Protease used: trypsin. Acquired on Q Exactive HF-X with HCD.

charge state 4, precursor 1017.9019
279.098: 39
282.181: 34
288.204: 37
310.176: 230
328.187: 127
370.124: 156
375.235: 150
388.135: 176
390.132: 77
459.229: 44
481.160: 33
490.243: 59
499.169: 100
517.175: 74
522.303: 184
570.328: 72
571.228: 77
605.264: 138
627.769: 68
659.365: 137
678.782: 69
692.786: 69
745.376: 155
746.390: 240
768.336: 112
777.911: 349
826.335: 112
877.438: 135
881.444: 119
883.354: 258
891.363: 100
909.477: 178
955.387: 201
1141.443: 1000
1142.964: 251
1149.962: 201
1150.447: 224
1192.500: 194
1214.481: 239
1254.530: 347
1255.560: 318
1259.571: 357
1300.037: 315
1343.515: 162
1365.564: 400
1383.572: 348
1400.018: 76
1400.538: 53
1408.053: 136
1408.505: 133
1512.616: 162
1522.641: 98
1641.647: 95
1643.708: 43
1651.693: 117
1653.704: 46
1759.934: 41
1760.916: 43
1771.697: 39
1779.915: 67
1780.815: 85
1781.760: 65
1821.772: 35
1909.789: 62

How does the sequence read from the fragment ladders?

The 4+ precursor ion, m/z 1017.9019, has neutral mass 4067.578 Da.

y ladder, starting at 19.018 for water plus a proton, read from the C-terminus:
y2 288.204: +269.186 = a gap, perhaps L/I + R
y3 375.235: +87.031 = S
y4 522.303: +147.068 = F
y5 659.365: +137.062 = H
y6 746.390: +87.025 = S
y7 877.438: +131.048 = M
y ion 1522.641: +645.203 = a gap of unknown composition
y ion 1651.693: +129.052 = E
y ion 1909.789: +258.096 = perhaps E + E
Last y ion to MH+: 2158.80 = a gap of unknown composition

Stepping through the b ions from the N-terminus, beginning from a proton (1.007):
b ion 490.243: +489.236 = a gap of unknown composition
b ion 605.264: +115.021 = D
b ion 768.336: +163.072 = Y
b ion 883.354: +115.018 = D
b ion 1141.443: +258.089 = perhaps E + E
b ion 1254.530: +113.087 = L/I
b ion 1383.572: +129.042 = E
b ion 1512.616: +129.044 = E
b ion 1641.647: +129.031 = E

Across the two ladders, b 1641.647 to the complement of y 1909.789: 518.16 = a gap of unknown composition

From these steps alone: {489.236}DYD{258.089}LEEE{518.16}{258.096}E{645.203}MSHFS{269.186}. Any L could be I.

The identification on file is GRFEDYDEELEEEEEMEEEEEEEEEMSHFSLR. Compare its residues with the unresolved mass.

GRFE weighs 489.234, for the gap of 489.236.
EE weighs 258.085, for the gap of 258.089.
EEME weighs 518.168, for the gap of 518.16.
EE weighs 258.085, for the gap of 258.096.
EEEEE weighs 645.213, for the gap of 645.203.
LR weighs 269.185, for the gap of 269.186.
The peptide's calculated mass is 4067.584 Da.

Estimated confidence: confident, 99%
Annotation: 279.098: int(DY), 288.204: y2, 370.124: int(EEE-18), 375.235: y3, 388.135: int(EEE), 390.132: int(EEM), 490.243: b4, 517.175: int(EEEE), 522.303: y4, 571.228: b9^2, 605.264: b5, 627.769: b10^2, 659.365: y5, 746.390: y6, 768.336: b6, 826.335: y13^2, 877.438: y7, 883.354: b7, 955.387: y15^2, 1141.443: b9, 1149.962: y18^2, 1214.481: y19^2, 1254.530: b10, 1343.515: y21^2, 1365.564: b11-18, 1383.572: b11, 1408.053: y22^2, 1512.616: b12, 1522.641: y12, 1641.647: b13, 1651.693: y13, 1909.789: y15